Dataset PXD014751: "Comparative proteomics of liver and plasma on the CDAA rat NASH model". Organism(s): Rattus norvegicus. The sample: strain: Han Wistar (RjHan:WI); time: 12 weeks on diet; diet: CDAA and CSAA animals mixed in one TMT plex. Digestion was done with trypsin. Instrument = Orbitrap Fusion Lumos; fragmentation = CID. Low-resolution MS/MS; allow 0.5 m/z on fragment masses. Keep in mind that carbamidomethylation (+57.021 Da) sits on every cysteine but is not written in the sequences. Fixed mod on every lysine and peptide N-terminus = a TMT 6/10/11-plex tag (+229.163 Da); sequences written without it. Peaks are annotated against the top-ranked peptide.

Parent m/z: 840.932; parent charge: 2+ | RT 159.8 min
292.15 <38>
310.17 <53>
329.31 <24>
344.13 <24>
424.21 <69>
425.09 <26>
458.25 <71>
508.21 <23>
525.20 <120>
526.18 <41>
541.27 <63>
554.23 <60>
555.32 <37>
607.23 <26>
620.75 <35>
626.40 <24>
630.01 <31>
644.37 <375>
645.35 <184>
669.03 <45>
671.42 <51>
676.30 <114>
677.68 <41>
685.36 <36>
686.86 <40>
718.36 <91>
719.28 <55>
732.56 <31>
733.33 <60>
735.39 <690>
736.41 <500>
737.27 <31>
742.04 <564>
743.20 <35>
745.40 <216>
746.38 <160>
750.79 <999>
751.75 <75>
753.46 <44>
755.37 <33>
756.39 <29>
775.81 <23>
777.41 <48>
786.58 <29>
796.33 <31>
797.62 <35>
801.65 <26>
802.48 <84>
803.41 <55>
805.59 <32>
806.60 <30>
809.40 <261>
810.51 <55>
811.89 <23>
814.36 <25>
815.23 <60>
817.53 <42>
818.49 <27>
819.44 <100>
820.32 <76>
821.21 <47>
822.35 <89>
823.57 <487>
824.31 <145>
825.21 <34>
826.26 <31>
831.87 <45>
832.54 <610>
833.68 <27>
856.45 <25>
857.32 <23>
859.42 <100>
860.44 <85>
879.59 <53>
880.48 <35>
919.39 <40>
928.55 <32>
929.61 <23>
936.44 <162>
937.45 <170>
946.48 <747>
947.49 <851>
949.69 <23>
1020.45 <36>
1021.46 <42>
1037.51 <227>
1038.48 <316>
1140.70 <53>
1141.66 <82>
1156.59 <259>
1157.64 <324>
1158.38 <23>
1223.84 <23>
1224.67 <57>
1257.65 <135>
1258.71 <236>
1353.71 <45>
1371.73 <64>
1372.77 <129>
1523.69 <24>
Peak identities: y2-H2O = 292.15, y2 = 310.17, b1 = 329.31, y3 = 424.21, y3 13C = 425.09, b2 = 458.25, y4-NH3 = 508.21, y4 = 525.20, y4 13C = 526.18, b4-H2O = 626.40, b4 = 644.37, b4 13C = 645.35, y6-NH3 = 718.36, y6-NH3 13C = 719.28, y6 = 735.39, b5 = 745.40, b6 = 802.48, b6 13C = 803.41, y7 = 822.35, b7 = 859.42, y9-NH3 = 919.39, b8-H2O = 928.55, b8-H2O 13C = 929.61, y9 = 936.44, b8 = 946.48, y10-NH3 = 1020.45, y10 = 1037.51, b10 = 1156.59, b11 = 1257.65, b12-H2O = 1353.71, b12 = 1371.73
Interpretation: VESVTGGSPLTNQY
Match confidence: 99%
Modifications: only the fixed ones; Molecular formula: C70[13C]4H118N17[15N]O26; Backbone bonds with an ion: 10 of 13; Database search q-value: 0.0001; Protein match: All-trans-retinol 13,14-reductase (Retsat, Q8VHE9); Taxon: Rattus norvegicus; Measured neutral mass: 1679.849 Da